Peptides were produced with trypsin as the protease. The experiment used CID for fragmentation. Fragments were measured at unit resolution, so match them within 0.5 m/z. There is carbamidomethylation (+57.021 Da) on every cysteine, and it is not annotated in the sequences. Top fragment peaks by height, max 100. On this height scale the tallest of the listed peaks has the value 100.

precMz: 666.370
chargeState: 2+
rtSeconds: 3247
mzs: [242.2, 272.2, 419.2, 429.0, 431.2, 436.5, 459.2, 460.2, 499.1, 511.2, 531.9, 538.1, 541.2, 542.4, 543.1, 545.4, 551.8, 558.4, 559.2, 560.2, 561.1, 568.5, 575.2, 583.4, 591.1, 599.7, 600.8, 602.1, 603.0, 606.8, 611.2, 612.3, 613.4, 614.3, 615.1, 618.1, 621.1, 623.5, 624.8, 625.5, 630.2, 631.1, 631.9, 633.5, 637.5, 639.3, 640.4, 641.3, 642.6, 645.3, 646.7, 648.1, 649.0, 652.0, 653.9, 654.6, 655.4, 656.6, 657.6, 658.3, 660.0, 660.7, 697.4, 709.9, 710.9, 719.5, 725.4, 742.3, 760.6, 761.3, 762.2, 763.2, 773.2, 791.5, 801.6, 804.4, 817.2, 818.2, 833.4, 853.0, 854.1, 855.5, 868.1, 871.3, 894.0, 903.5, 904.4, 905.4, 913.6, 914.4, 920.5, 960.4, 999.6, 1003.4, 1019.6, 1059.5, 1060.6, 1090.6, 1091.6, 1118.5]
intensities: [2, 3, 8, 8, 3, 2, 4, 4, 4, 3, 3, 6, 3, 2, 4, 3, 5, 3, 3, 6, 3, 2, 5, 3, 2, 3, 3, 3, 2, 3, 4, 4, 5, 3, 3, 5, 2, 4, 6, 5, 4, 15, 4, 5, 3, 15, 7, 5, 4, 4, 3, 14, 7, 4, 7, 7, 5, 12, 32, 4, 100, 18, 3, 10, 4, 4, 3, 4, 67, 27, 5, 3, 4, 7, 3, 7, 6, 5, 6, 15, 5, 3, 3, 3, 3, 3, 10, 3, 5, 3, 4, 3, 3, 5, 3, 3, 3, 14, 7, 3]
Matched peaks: 272.2 is y2, 419.2 is y3, 575.2 is y5, 904.4 is y8, 1090.6 is y10, 242.2 is b2, 913.6 is b9, 1060.6 is b10, 657.6 is precursor-H2O++, 905.4 is y8 M+1, 1091.6 is y10 M+1
Shortlist:
* IQSVIESGVFPR (90%)
PTMs: none
Chemical formula: C60H98N16O18
Theoretical neutral mass: 1330.7245 Da
Backbone bonds with an ion: 5 of 11
Measured neutral mass: 1330.725 Da
Order not fixed by the main ion series: I1-Q2, S3-V4, I5-S7, G8-V9, P11-R12